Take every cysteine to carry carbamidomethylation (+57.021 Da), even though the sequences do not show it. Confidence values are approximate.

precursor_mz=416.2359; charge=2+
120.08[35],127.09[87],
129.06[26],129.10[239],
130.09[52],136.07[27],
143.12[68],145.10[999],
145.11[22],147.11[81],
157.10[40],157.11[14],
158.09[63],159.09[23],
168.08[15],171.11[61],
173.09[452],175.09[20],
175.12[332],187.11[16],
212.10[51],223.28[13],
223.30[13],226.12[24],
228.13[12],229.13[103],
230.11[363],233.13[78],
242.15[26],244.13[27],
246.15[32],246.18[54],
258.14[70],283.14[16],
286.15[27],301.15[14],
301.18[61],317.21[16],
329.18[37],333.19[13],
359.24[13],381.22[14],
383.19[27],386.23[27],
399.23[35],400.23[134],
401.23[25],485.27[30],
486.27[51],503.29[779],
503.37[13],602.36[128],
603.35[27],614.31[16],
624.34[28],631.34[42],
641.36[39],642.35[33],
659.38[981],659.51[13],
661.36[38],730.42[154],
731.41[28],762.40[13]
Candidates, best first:
1. TAGVSGLAR, 0.99
Modified residues: none; Formula: C34H62N12O12; Precursor mass error: -4.5 ppm; Matched intensity: 82%; Protein match: E3 ubiquitin-protein ligase TRIP12 (Trip12, G5E870); Residues: 1100-1108; Measured neutral mass: 830.457 Da
Peaks accounted for:
175.12: y1
246.15: y2
359.24: y3
503.29: y5
602.36: y6
659.38: y7
730.42: y8
173.09: b2
230.11: b3
329.18: b4
157.11: y1-18
158.09: y1-17
229.13: y2-17
399.23: y4-17
486.27: y5-17
212.10: b3-18
145.10: a2
301.18: a4
129.06: internal AG
129.10: internal GV-28
143.12: internal GL-28
157.10: internal GV
171.11: internal GL
187.11: internal VS
226.12: internal GVS-18
228.13: internal AGV
242.15: internal GLA
244.13: internal GVS
258.14: internal SGL
301.15: internal GVSG

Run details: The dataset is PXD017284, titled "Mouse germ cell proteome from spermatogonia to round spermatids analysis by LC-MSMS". The origin of the sample is Mus musculus. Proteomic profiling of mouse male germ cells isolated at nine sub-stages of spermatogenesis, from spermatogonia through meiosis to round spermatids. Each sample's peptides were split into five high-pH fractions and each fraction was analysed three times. The sample: material: male germ cells; fraction: fraction 3. Cleaved with trypsin. Tandem mass spectra were obtained on Q Exactive HF by means of HCD fragmentation.